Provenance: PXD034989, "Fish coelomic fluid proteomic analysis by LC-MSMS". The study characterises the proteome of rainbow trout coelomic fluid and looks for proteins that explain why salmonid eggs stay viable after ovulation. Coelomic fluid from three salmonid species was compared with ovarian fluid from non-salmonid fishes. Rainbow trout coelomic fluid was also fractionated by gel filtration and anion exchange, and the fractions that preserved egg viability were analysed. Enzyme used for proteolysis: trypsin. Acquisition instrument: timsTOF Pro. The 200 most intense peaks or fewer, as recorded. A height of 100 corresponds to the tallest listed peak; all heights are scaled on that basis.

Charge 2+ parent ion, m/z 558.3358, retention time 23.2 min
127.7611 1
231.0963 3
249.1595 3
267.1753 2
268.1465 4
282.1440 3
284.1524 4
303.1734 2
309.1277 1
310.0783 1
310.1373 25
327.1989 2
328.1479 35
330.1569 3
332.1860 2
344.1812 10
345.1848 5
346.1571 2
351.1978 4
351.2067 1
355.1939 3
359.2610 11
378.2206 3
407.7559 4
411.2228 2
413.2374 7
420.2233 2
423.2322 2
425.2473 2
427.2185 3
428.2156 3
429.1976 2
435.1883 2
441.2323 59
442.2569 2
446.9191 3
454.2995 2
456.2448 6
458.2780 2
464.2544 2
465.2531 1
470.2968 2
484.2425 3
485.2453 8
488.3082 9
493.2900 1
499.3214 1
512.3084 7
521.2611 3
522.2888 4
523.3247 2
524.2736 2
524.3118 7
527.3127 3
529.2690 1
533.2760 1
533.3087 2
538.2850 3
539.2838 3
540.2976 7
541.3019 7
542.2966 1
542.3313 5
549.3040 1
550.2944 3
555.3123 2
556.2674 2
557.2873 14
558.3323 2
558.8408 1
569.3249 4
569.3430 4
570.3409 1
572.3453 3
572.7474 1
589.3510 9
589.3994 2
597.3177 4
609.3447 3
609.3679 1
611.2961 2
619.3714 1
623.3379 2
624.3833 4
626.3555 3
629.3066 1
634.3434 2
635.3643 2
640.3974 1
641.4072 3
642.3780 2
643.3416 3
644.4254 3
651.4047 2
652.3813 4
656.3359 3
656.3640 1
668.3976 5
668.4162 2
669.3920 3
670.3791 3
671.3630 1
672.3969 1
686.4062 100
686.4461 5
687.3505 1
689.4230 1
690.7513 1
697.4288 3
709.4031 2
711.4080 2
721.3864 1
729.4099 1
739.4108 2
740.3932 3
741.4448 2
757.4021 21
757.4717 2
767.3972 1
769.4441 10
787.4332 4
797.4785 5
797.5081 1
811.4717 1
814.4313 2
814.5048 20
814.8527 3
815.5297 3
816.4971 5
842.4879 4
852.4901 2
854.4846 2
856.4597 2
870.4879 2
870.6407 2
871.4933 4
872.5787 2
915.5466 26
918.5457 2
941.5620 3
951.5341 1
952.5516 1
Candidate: SITKPTELVK (almost certain)
Mods: none
Formula: C50H90N12O16
Share of listed intensity explained: 57%
Cleavages seen: 7 of 9
Neutral mass: 1114.657 Da
Order taken from the database: S1-I2, V9-K10
Fragment annotation: [(359.2610, "y3"), (488.3082, "y4"), (589.3510, "y5"), (686.4062, "y6"), (814.5048, "y7"), (407.7559, "y7^2"), (915.5466, "y8"), (458.2780, "y8^2"), (527.3127, "b5"), (757.4021, "b7"), (870.4879, "b8"), (470.2968, "y4-H2O"), (668.3976, "y6-H2O"), (669.3920, "y6-NH3"), (797.4785, "y7-NH3"), (413.2374, "b4-NH3"), (739.4108, "b7-H2O"), (740.3932, "b7-NH3"), (852.4901, "b8-H2O"), (951.5341, "b9-H2O"), (499.3214, "a5"), (729.4099, "a7"), (558.3323, "parent^2"), (310.1373, "int(PTE-H2O)"), (327.1989, "int(TKP)"), (328.1479, "int(PTE)"), (344.1812, "int(TEL)"), (441.2323, "int(PTEL)"), (456.2448, "int(KPTE)"), (540.2976, "int(PTELV)"), (345.1848, "int(TEL)+i")]